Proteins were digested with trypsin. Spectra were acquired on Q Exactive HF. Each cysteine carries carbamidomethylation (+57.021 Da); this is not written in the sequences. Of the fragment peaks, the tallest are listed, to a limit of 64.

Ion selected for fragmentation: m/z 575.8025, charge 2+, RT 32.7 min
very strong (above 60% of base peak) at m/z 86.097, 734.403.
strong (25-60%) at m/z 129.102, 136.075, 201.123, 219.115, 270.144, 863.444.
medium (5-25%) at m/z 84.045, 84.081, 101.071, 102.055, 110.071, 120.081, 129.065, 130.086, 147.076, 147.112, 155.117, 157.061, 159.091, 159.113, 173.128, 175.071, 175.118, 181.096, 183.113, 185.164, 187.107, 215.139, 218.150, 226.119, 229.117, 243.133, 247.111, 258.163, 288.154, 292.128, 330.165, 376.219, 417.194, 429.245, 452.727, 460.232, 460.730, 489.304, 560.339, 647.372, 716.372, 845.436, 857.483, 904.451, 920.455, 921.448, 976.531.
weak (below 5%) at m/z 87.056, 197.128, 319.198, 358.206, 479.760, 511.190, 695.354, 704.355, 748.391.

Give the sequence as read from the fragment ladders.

The neutral mass calculated from the precursor m/z 575.8025 and charge 2+ is 1149.590 Da.

Here is the y series, read from the C-terminus and starting from water plus a proton (19.018):
y1 147.112: +128.094 = K
y2 218.150: +71.038 = A
y3 319.198: +101.048 = T
y4 376.219: +57.021 = G
y5 489.304: +113.085 = L/I
y6 560.339: +71.035 = A
y7 647.372: +87.033 = S
y8 734.403: +87.031 = S
y9 863.444: +129.041 = E
y10 976.531: +113.087 = L/I
Final y -> MH+: 174.07 = a mass that would fit S + S

b ions: N-terminus first, starting mass one proton (1.007):
b2 175.071: +174.064 = a mass that would fit S + S
b3 288.154: +113.083 = L/I
b4 417.194: +129.040 = E

Partial sequence: (174.064 Da)LESSALGTAK. L is written for L/I.

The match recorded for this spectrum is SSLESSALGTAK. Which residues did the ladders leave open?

174.064 Da is SS, whose residues add up to 174.064.
The peptide's calculated mass is 1149.588 Da.

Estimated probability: 99%
Fragment matches:
147.112  y1
218.150  y2
319.198  y3
376.219  y4
489.304  y5
560.339  y6
647.372  y7
734.403  y8
863.444  y9
976.531  y10
175.071  b2
288.154  b3
417.194  b4
129.102  y1-H2O
130.086  y1-NH3
201.123  y2-NH3
358.206  y4-H2O
845.436  y9-H2O
479.760  y10-H2O 2+
157.061  b2-H2O
270.144  b3-H2O
147.076  a2
215.139  int(LE-CO)
243.133  int(LE)
330.165  int(SLE)
84.045  Imm-E-H2O
84.081  Imm-K-NH3
86.097  Imm-L/I
102.055  Imm-E